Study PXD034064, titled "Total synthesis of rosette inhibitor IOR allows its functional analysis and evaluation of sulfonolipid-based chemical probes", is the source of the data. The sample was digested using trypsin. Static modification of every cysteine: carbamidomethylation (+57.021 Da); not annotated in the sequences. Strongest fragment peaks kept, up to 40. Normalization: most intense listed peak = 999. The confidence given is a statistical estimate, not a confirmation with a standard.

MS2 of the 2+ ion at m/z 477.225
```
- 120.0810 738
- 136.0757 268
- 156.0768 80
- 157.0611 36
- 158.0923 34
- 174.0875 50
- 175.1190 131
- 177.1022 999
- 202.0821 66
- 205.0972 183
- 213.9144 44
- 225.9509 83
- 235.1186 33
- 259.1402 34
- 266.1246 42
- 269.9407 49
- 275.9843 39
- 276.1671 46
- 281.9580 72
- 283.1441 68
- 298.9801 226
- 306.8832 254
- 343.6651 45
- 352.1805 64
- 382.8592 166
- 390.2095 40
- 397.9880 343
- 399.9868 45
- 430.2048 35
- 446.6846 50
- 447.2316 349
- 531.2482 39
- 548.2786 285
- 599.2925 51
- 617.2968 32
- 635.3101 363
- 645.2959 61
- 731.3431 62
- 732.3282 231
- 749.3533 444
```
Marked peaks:
y(1) 175.12
y(2) 276.17
y(3) 390.21
y(4) 447.23
y(5) 548.28
y(6) 635.31
y(7) 749.35
b(2) 205.10
y(1)-NH3 158.09
y(2)-NH3 259.14
y(4)-NH3 430.20
y(5)-NH3 531.25
y(6)-H2O 617.30
y(7)-H2O 731.34
y(7)-NH3 732.33
a(2) 177.10
internal-NS-CO 174.09
internal-NS 202.08
Imm-F 120.08
Top candidate: GFNSTGNTR (confidence 99%)
PTMs: none
Molecular formula: C38H60N14O15
Explained intensity: 66%
Backbone bonds with an ion: 7 of 8
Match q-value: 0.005
From protein: Membrane protein (GCM10007049_26350, A0A918Q4Q4)
Protein positions: 160-168
Organism: Echinicola pacifica
Order not shown by the fragments: G1-F2